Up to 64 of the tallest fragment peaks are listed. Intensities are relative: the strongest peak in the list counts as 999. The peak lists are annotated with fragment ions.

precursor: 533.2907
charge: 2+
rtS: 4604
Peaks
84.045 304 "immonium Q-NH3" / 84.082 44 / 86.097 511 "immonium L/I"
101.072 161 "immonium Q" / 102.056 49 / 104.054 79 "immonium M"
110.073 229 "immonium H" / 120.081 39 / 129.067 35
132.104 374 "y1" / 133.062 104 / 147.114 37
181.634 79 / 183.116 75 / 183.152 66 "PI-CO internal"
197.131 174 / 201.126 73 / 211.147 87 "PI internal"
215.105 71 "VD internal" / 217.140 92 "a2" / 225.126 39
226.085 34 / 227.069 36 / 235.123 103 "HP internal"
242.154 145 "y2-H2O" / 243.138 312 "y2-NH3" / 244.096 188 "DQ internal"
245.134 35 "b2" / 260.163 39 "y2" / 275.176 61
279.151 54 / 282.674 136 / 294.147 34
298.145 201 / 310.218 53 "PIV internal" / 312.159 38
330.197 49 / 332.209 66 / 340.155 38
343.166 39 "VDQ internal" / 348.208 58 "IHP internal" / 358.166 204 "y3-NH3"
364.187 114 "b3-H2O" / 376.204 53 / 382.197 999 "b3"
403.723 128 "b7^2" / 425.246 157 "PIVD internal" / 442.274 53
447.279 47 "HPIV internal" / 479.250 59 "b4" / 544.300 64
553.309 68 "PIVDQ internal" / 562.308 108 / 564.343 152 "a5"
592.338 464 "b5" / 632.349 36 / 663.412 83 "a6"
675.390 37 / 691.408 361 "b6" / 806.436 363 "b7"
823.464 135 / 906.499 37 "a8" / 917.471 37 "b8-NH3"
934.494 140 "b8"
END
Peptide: MIHPIVDQL
Certainty: almost certain
Other contenders: n/a
Theoretical neutral mass: 1064.5689 Da | Intensity explained: 76% | Bonds covered: 7 of 8 | Peptide ends: one end was not made by the enzyme

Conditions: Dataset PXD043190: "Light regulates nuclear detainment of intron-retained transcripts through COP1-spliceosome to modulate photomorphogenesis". Sample species: Arabidopsis thaliana. Sample conditions: genotype: DCS1 overexpression (YFP tag); treatment: immunoprecipitation bait DCS1 (YFP tag). Digestion protease: trypsin. Data were collected with HCD fragmentation on Orbitrap Fusion.